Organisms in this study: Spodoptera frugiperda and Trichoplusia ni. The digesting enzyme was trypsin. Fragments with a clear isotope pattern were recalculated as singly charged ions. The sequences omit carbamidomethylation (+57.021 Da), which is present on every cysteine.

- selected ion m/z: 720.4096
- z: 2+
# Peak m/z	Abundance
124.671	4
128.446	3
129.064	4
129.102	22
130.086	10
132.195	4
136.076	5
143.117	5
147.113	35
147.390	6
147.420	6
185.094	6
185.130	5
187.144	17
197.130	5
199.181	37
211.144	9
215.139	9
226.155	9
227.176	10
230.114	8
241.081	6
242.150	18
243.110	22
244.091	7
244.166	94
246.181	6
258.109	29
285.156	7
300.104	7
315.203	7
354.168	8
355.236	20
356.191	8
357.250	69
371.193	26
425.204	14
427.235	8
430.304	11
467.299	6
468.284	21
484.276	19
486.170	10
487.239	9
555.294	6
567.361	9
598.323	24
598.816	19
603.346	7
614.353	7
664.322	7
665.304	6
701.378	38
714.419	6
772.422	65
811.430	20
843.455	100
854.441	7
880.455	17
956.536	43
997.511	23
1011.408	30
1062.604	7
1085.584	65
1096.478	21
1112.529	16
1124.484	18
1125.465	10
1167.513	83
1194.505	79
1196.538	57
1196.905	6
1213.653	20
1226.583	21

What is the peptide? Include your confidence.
{"LLQELAASEQPLK": 0.98}

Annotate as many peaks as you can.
{"147.11": "y1", "357.25": "y3", "614.35": "y5", "701.38": "y6", "772.42": "y7", "843.46": "y8", "956.54": "y9", "1085.58": "y10", "1213.65": "y11", "227.18": "b2", "355.24": "b3", "484.28": "b4", "129.10": "y1-H2O", "130.09": "y1-NH3", "467.30": "y4-H2O", "468.28": "y4-NH3", "598.32": "y11-H2O^2", "598.82": "y11-NH3^2", "199.18": "a2", "185.13": "internal-LA", "211.14": "internal-PL", "230.11": "internal-AAS", "242.15": "internal-LQ", "258.11": "internal-QE", "371.19": "internal-LQE"}